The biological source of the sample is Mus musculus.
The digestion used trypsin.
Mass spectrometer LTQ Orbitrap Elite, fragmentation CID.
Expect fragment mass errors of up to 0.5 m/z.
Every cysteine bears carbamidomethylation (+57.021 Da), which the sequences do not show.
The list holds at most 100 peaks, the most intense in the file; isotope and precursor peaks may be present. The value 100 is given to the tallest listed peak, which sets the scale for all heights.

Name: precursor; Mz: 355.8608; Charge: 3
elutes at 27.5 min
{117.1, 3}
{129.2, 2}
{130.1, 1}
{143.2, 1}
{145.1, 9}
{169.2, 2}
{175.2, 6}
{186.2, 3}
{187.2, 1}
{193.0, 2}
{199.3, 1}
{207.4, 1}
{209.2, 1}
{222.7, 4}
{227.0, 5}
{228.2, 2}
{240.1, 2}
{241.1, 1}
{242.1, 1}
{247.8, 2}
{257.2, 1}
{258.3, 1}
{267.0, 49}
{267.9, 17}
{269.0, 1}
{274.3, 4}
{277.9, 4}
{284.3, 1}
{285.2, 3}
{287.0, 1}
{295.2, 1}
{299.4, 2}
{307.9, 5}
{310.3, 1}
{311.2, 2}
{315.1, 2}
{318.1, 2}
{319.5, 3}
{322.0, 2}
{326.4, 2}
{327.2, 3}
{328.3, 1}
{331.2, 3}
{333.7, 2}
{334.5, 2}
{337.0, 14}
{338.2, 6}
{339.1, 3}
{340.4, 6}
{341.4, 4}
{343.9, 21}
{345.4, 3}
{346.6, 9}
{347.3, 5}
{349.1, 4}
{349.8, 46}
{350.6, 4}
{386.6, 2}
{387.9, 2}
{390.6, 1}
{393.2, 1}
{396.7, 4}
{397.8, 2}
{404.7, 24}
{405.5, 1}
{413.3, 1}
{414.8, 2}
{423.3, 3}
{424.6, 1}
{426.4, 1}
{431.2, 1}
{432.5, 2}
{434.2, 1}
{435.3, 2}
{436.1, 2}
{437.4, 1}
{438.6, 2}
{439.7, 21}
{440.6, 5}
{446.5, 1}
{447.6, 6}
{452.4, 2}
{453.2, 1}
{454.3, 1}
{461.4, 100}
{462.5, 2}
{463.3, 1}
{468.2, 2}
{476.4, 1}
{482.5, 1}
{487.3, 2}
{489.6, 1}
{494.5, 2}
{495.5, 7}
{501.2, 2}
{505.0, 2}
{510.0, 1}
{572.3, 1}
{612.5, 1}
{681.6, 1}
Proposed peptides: unknown